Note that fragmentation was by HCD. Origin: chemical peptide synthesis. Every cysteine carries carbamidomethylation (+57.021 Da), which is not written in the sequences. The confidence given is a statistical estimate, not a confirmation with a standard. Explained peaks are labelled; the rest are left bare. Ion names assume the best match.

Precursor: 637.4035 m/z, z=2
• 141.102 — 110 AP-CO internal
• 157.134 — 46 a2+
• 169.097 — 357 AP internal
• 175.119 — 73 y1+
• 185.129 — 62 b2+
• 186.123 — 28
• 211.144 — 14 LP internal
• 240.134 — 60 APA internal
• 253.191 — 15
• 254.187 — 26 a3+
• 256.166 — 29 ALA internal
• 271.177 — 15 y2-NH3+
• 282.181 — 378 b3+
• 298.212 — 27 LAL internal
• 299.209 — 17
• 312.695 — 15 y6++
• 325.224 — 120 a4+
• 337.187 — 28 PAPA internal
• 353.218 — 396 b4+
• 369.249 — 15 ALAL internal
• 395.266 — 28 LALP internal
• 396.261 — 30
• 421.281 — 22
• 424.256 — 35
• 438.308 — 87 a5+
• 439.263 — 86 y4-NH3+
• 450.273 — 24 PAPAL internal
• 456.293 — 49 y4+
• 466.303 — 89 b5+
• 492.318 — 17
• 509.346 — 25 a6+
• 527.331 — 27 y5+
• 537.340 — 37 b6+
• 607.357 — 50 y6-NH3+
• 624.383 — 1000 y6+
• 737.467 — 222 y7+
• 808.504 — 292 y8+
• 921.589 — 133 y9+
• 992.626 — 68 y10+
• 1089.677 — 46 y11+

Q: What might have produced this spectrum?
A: LAPALALPAPALR [99%]

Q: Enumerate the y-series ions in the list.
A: y1, y4, y5, y6, y7, y8, y9, y10 and y11.

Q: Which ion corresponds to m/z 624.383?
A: Peak at m/z 624.383, assigned y6+: the last 6 residues (PAPALR), charge 1+.

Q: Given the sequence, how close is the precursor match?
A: From the calculated m/z, 637.4032, an error of +0.5 ppm follows.